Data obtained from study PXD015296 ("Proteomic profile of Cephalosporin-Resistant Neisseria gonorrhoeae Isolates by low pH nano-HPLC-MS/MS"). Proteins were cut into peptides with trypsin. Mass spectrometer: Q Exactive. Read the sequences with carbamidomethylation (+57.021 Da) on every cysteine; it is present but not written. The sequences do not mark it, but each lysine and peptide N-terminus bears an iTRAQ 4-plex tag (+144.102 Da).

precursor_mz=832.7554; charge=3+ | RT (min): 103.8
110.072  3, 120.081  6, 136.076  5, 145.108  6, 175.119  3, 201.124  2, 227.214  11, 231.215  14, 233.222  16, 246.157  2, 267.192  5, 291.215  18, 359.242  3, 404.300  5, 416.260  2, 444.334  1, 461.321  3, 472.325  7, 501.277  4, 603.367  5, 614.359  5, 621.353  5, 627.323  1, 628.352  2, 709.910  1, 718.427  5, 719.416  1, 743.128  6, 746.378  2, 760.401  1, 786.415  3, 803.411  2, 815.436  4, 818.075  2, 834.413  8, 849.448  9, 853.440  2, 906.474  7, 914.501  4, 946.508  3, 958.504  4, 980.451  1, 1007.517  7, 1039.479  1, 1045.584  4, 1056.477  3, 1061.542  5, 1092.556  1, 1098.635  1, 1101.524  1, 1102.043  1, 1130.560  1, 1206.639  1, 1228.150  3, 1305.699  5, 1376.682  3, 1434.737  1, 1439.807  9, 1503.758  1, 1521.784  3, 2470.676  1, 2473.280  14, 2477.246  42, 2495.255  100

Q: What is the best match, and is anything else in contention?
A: TLLMN[+0.9840]DLDSLDITGPMCGIK, 95%

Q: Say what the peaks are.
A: 291.22 y1; 849.45 y6; 472.33 b3; 906.47 y7; 1007.52 y8; 145.11 cleaved tag; 404.30 y2; 603.37 b4; 621.35 y4; 1061.54 b8; 359.24 b2; 461.32 y3; 946.51 b7; 1376.68 b11; 246.16 b1; 1130.56 b9-H2O; 444.33 a3

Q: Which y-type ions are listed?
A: y1, y2, y3, y4, y6, y7 and y8.

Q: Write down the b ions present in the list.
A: b1, b2, b3, b4, b7, b8 and b11.

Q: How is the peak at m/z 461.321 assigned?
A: The peak at m/z 461.321 belongs to y3, i.e. the last 3 residues (GIK), charge 1+.